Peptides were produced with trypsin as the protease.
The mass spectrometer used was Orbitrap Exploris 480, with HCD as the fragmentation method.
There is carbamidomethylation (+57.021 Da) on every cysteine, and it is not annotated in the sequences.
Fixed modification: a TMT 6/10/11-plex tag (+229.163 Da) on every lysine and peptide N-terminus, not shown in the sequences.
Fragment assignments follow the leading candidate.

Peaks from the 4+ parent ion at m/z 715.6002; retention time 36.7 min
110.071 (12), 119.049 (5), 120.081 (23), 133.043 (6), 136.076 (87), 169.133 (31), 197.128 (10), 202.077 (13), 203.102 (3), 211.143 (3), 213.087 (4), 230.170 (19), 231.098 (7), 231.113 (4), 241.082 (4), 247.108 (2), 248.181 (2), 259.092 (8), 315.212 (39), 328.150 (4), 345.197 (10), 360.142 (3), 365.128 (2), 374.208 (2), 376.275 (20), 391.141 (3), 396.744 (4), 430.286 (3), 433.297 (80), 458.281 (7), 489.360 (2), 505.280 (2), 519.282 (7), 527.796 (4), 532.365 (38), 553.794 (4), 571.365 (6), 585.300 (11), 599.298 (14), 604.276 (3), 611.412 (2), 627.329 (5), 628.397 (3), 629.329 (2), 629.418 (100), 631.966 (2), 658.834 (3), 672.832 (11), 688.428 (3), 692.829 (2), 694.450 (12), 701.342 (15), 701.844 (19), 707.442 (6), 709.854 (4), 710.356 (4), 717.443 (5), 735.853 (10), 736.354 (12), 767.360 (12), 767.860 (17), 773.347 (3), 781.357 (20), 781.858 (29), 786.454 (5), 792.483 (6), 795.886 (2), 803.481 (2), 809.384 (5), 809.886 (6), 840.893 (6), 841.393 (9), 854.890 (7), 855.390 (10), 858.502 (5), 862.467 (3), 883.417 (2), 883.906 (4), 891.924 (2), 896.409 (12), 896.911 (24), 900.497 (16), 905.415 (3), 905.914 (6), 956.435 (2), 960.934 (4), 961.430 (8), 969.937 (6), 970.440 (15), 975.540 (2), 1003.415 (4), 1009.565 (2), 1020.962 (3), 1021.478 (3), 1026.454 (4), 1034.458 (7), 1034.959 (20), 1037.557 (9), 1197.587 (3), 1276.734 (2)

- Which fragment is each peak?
  376.275	y1 +K
433.297	y2 +G
532.365	y3 +V
629.418	y4 +P
315.212	y4^2
792.483	y5 +Y
396.744	y5^2
345.197	b1 +D
458.281	b2 +I
571.365	b3 +L
786.454	b6 +GSA
900.497	b7 +N
1037.557	b8 +H
519.282	b8^2
1197.587	b9 +C
599.298	b9^2
672.832	b10^2 +F
701.342	b11^2 +G
781.357	b12^2 +C
854.890	b13^2 +F
905.415	b14^2 +T
969.937	b15^2 +E
1034.458	b16^2 +E
692.829	b11-17^2
896.409	b14-18^2
960.934	b15-18^2
961.430	b15-17^2
430.286	a2
1009.565	a8
169.133	PV-28 internal
197.128	PV internal
203.102	TE-28 internal
213.087	TE-18 internal
231.098	TE internal
241.082	EE-18 internal
259.092	EE internal
360.142	TEE internal
365.128	CFG internal
110.071	H immonium
120.081	F immonium
133.043	C(cam) immonium
136.076	Y immonium
230.170	intact tag
701.844	b11^2 isotope
781.858	b12^2 isotope
855.390	b13^2 isotope
896.911	b14-18^2 isotope
905.914	b14^2 isotope

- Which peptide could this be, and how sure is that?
  DILGSANHCFGCFTEEYPVGK [very strong]

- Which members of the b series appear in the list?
  b1, b2, b3, b6, b7, b8, b9, b10, b11, b12, b13, b14, b15 and b16.

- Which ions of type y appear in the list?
  y1, y2, y3, y4 and y5.